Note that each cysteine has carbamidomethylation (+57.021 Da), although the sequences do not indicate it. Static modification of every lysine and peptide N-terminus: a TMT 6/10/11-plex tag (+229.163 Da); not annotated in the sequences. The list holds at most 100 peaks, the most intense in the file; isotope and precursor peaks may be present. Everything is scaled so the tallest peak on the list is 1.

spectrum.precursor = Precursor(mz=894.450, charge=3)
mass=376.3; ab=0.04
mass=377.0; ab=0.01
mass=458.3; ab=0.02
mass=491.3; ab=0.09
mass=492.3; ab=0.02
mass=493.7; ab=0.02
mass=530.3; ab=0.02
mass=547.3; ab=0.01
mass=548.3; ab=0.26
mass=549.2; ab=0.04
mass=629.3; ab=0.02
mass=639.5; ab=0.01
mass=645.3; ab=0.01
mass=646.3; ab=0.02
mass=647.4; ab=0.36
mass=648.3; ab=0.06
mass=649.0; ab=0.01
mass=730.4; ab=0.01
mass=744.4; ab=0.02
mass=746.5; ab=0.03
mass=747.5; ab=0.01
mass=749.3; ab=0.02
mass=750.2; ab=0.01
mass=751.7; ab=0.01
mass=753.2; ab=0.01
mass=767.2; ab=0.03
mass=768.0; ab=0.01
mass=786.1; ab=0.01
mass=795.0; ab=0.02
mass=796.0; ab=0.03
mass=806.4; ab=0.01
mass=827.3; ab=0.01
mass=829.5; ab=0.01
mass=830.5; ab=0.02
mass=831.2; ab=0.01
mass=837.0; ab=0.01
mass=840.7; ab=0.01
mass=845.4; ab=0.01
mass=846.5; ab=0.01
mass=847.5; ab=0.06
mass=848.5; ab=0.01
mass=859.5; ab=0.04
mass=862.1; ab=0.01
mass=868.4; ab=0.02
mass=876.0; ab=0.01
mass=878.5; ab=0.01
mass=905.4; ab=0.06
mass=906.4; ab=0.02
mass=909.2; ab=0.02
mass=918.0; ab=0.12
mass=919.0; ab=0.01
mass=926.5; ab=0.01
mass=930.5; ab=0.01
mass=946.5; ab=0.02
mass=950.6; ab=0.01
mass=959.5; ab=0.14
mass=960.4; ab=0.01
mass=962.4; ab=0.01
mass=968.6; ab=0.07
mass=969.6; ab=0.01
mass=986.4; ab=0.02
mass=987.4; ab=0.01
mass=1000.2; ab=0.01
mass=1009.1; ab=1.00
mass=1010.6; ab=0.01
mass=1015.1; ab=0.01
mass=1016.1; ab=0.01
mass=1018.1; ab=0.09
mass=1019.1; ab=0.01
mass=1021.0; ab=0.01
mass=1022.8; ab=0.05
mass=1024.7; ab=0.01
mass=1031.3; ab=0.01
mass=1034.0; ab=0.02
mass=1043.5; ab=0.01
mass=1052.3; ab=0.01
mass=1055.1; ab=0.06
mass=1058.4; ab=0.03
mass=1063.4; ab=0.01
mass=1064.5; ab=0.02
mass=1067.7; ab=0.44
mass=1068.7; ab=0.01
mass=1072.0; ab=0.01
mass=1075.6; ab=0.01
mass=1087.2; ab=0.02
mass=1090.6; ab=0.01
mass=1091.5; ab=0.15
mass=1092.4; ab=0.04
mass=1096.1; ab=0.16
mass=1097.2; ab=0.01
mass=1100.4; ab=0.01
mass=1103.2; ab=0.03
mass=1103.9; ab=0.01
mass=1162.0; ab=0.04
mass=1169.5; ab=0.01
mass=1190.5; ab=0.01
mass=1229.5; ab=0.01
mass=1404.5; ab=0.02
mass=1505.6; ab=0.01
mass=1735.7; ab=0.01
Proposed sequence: CSNSAGVGEPSETTEVTVVGDK [0.99]
PTMs: only the fixed ones | Formula: C105[13C]8H187N27[15N]2O43S | Intensity explained: 78% | Bonds covered: 11 of 21 | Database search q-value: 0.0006 | From protein: Myomesin-1 (Myom1, Q62234) | Organism: Mus musculus | Precursor neutral mass: 2680.328 Da | Residues whose order the peaks leave open: C1-S2, N3-A5, G6-V7, G8-E9, P10-E15
Labelled peaks:
ion	m/z
y1	376.3
y2	491.3
y2 iso1	492.3
y3	548.3
y3 iso1	549.2
y4	647.4
y4 iso1	648.3
b13-18(2+)	744.4
y5	746.5
y5 iso1	747.5
b5	749.3
b5 iso1	750.2
y13(2+)	796.0
y6	847.5
y6 iso1	848.5
b15-18(2+)	859.5
b15(2+)	868.4
b7	905.4
b7 iso1	906.4
b16(2+)	918.0
b17-18(2+)	959.5
b17(2+)	968.6
b18-18(2+)	1009.1
b18(2+)	1018.1
b19(2+)	1067.7
b9	1091.5
b9 iso1	1092.4
b20(2+)	1096.1
y20(2+)	1103.2

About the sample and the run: Sample: Mus musculus. Proteolysis: trypsin. Note that the data were acquired on Orbitrap Fusion Lumos with CID fragmentation. Fragments were measured at unit resolution, so match them within 0.5 m/z.